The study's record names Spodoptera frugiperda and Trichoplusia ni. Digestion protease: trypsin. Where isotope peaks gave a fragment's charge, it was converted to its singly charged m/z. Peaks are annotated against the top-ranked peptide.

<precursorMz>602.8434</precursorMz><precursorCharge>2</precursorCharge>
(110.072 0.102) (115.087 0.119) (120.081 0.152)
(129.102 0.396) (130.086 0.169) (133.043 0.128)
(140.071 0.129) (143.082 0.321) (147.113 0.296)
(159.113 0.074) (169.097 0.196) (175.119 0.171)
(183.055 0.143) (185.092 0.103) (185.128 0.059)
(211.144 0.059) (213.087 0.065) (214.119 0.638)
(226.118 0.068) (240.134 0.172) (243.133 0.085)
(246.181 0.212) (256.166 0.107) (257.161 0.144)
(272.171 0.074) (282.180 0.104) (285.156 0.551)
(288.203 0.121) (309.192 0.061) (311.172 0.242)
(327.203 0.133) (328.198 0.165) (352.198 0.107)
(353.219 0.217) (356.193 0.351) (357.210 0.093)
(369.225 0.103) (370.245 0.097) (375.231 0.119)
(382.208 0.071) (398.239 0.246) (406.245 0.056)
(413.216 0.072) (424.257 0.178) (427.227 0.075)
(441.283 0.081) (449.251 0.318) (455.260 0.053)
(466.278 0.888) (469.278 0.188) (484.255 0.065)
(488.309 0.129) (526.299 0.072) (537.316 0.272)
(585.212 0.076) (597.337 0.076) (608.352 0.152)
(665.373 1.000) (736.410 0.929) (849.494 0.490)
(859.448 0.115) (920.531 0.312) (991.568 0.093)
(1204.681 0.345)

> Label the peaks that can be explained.
175.119	y1 +R
272.171	y2 +P
369.225	y3 +P
466.278	y4 +P
537.316	y5 +A
608.352	y6 +A
665.373	y7 +G
736.410	y8 +A
849.494	y9 +L
920.531	y10 +A
991.568	y11 +A
143.082	b2 +AA
214.119	b3 +A
285.156	b4 +A
356.193	b5 +A
469.278	b6 +L
597.337	b8 +AG
352.198	y3-NH3
449.251	y4-NH3
115.087	a2
257.161	a4
328.198	a5
441.283	a6
1204.681	p
169.097	int. AP
185.128	int. AL
240.134	int. AAP
256.166	int. AAL
327.203	int. AAAL

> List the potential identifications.
AAAAALAGAAPPPR (prob. 99%)

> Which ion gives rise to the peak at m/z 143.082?
The ion at m/z 143.082 is b2, corresponding to the first 2 residues (AA), charge 1+.

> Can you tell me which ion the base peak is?
At m/z 665.373: y7, corresponding to the last 7 residues (GAAPPPR), charge 1+.

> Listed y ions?
y1, y2, y3, y4, y5, y6, y7, y8, y9, y10 and y11.